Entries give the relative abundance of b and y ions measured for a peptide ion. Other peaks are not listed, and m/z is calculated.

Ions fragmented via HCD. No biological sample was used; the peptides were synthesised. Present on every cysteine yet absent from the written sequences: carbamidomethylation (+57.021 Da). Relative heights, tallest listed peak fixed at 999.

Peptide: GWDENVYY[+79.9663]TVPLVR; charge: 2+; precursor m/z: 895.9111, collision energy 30
175.119 170 y1
244.108 170 b2
274.187 40 y2
359.135 200 b3
387.271 30 y3
484.324 759 y4
488.178 40 b4
545.770 30 y8²⁺
583.393 120 y5
684.440 240 y6
701.289 90 b6
927.470 360 y7
1090.533 999 y8
1189.602 290 y9
1303.645 130 y10
1547.714 70 y12

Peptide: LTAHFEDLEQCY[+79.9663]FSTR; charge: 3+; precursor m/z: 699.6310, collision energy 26
175.119 20 y1
276.167 20 y2
363.199 50 y3
457.167 60 y6²⁺
510.267 80 y4
521.197 70 y7²⁺
528.753 30 b9²⁺
570.303 20 b5
592.783 30 b10²⁺
699.346 999 b6
753.297 100 y5
814.373 90 b7
913.327 140 y6
927.457 110 b8
1056.500 100 b9
1184.558 40 b10

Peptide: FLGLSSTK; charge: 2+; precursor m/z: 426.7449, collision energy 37
147.113 450 y1
248.160 589 y2
261.160 200 b2
318.181 90 b3
335.193 460 y3
422.225 659 y4
535.309 120 y5
592.330 999 y6
705.414 180 y7

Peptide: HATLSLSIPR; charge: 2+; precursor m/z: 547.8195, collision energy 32
175.119 30 y1
209.103 999 b2
272.172 90 y2
310.151 100 b3
385.256 20 y3
423.235 30 b4
472.288 70 y4
510.267 20 b5
585.372 70 y5
672.404 200 y6
710.383 10 b7
785.488 170 y7
886.536 699 y8
957.573 380 y9

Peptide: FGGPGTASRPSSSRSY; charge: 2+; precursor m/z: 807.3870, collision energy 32
182.081 60 y1
205.097 100 b2
262.119 80 b3
269.113 140 y2
416.193 40 b5
425.214 50 y3
470.236 40 y8²⁺
512.246 70 y4
513.752 30 y9²⁺
517.241 70 b6
549.270 70 y10²⁺
588.278 40 b7
595.283 20 b13²⁺
599.794 60 y11²⁺
628.305 20 y12²⁺
673.334 829 b14²⁺
675.310 20 b8
676.831 150 y13²⁺
686.310 20 y6
705.342 160 y14²⁺
716.850 340 b15²⁺
733.853 90 y15²⁺
783.363 999 y7
831.411 370 b9
1015.496 30 b11
1102.528 20 b12
1189.560 30 b13

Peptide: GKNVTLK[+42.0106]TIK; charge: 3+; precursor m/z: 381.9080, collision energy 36
147.113 999 y1
186.124 899 b2
250.645 50 b5²⁺
260.197 340 y2
266.179 20 y4²⁺
300.167 330 b3
361.245 519 y3
399.235 230 b4
500.283 80 b5
531.350 709 y4
613.367 30 b6
644.434 300 y5